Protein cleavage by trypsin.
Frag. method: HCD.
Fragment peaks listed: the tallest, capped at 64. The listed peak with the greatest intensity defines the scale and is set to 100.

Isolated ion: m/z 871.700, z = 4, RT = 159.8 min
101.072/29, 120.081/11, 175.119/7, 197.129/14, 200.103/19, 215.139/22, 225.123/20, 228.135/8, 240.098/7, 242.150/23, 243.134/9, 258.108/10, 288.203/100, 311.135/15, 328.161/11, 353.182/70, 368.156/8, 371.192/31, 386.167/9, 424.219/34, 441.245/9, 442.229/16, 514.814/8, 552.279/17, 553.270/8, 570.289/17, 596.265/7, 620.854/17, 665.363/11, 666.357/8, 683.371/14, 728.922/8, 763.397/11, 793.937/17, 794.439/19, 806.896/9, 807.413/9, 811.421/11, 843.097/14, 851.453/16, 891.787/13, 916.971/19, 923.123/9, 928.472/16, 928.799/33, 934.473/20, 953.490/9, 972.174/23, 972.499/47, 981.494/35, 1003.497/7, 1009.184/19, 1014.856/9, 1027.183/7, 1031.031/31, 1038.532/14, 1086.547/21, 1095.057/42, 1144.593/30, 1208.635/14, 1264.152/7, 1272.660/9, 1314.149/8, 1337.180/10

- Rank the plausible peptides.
  1) ELQAQLQEQQVQVEMDMSKPDLTAALRDIR (confidence 0.99)

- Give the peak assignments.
  175.12 y1 +R, 288.20 y2 +I, 514.81 y9++, 620.85 y11++ +PD, 793.94 y14++ +MSK, 851.45 y15++ +D, 916.97 y16++ +M, 981.49 y17++ +E, 1031.03 y18++ +V, 1095.06 y19++ +Q, 1144.59 y20++ +V, 763.40 y20+++, 1208.64 y21++ +Q, 1272.66 y22++ +Q, 1337.18 y23++ +E, 891.79 y23+++, 934.47 y24+++ +Q, 972.17 y25+++ +L, 1014.86 y26+++ +Q, 1038.53 y27+++ +A, 243.13 b2 +EL, 371.19 b3 +Q, 442.23 b4 +A, 570.29 b5 +Q, 683.37 b6 +L, 811.42 b7 +Q, 972.50 y17-H2O++, 1086.55 y19-NH3++, 1264.15 y22-NH3++, 225.12 b2-H2O, 353.18 b3-H2O, 424.22 b4-H2O, 552.28 b5-H2O, 553.27 b5-NH3, 665.36 b6-H2O, 215.14 a2, 200.10 QA internal, 228.14 QV internal, 240.10 QE-H2O internal, 242.15 LQ internal, 258.11 QE internal, 328.16 QAQ internal, 368.16 QEQ-H2O internal, 386.17 QEQ internal, 441.25 LQAQ internal, 101.07 imm(Q), 794.44 y14++ M+1

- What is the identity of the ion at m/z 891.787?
  That peak, m/z 891.787, is y23+++: the last 23 residues (EQQVQVEMDMSKPDLTAALRDIR), charge 3+.

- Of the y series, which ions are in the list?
  y1, y2, y9, y11, y14, y15, y16, y17, y18, y19, y20, y21, y22, y23, y24, y25, y26 and y27.

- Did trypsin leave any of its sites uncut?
  1 in total, after R27.